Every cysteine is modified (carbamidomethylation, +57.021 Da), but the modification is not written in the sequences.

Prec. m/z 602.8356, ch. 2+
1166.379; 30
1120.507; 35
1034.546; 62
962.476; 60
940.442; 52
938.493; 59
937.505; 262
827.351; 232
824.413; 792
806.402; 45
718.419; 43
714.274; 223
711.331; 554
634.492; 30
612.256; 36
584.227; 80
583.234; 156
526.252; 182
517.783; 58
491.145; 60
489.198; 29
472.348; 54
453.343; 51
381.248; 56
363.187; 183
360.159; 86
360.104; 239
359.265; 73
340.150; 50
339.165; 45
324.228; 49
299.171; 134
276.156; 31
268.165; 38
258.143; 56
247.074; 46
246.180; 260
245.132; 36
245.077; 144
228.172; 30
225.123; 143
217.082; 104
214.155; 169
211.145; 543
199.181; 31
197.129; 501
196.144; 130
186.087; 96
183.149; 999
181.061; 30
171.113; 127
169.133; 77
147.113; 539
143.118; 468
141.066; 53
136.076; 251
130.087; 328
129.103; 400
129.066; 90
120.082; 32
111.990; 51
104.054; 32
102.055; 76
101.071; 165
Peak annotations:
y7: 824.413
y6: 711.331
y1: 147.113
a2: 143.118
y1-H2O: 129.103
y1-NH3: 130.087
y8: 937.505
imm(Y): 136.076
y3: 363.187
y4: 526.252
imm(Q): 101.071
int(LGQ): 299.171
b2: 171.113
imm(E): 102.055
y9: 1034.546
y9(2+): 517.783
b4: 381.248
y2-H2O: 258.143
int(IPL): 324.228
y7-H2O: 806.402
b3: 268.165
y2: 276.156
Rank 1: GIPLLGQYSEK
Conf.: firm
Chemical formula: C55H89N13O17
Intensity explained: 48%
Bonds covered: 8 of 10
Protein: Uncharacterized protein (TPE_0893, S6A885)
Residues: 298-308

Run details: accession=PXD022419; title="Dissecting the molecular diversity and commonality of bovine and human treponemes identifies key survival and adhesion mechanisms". The sample: organism: Treponema pedis; material: cell pellet. Proteins were cut into peptides with trypsin. Mass spectrometer: Q Exactive.